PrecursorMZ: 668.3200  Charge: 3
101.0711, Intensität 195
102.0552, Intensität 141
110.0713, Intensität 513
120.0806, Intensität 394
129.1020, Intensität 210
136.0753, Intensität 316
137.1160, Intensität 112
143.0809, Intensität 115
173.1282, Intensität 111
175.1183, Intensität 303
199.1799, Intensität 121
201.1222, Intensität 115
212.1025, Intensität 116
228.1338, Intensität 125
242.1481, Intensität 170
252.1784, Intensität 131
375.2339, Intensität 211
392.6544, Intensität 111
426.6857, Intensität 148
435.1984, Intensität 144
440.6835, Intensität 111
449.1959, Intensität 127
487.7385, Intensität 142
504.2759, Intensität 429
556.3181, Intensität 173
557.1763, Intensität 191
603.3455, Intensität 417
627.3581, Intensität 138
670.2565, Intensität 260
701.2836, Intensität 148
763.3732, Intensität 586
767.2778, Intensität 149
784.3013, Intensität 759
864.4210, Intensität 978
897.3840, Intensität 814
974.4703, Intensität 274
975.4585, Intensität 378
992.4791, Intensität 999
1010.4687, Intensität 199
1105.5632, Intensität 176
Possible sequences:
1. GC[Carbamidomethyl]HSDINLLQTC[Carbamidomethyl]VESIR via the M+1 peak - 0.90
Formula: C81H136N26O29S2
Monoisotopic mass: 2000.9408 Da
Intensity explained: 80%
Protein: Kinesin-like protein KIF14 (KIF14, Q15058)
Residues the ladder does not order: G1-D5, S15-I16
Fragment annotation:
101.0711 Imm-Q
102.0552 Imm-E
110.0713 Imm-H
173.1282 int(SI-CO)
175.1183 y1+
201.1222 int(SI)
228.1338 int(IN)
242.1481 int(LQ)
375.2339 y3+
392.6544 b7++
440.6835 b8-NH3++
449.1959 b8++
487.7385 y8-H2O++
504.2759 y4+
557.1763 b5+
603.3455 y5+
670.2565 b6+
763.3732 y6+
767.2778 b7-NH3+
784.3013 b7+
864.4210 y7+
897.3840 b8+
974.4703 y8-H2O+
975.4585 y8-NH3+
992.4791 y8+
1010.4687 b9+
1105.5632 y9+

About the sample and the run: The sample analysed here came from Homo sapiens. Sample details: strain: HEK293; material: cells; extract: total proteome; method: SILAC labelling; fraction: 05. Protease used: trypsin. MS2 fragmentation method: HCD.